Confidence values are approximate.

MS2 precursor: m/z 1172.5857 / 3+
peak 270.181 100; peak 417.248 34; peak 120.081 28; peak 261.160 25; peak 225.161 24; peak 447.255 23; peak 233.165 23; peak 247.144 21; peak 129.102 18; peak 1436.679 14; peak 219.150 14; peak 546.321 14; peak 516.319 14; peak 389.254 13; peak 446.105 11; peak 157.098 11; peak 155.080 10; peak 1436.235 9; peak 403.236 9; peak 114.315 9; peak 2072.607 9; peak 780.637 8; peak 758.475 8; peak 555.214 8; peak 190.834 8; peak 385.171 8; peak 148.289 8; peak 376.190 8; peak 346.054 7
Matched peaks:
447.255: y4
546.321: y5 +V
758.475: y7 +LV
157.098: b2 +GV
270.181: b3 +I
417.248: b4 +F
516.319: b5 +V
129.102: a2
389.254: a4
155.080: int PG
219.150: int FV-CO
233.165: int IF-CO
247.144: int FV
261.160: int IF
385.171: int EPGT
120.081: imm F
Best hit: GVIFVEPGTEVYEGMIVGEHNRDNDLVVNVSK
Probability: 60%
Also possible: something unlisted (40%)

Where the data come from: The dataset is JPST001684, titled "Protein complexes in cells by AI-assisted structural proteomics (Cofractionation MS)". Sample organism: Bacillus subtilis subsp. subtilis str. 168. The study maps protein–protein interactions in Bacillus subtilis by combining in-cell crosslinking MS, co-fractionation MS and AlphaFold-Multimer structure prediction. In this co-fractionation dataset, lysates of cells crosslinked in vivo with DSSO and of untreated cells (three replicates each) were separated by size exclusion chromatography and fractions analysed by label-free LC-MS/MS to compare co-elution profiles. Sample details: strain: 168. Enzymatic digestion was performed using trypsin. MS used: Q Exactive.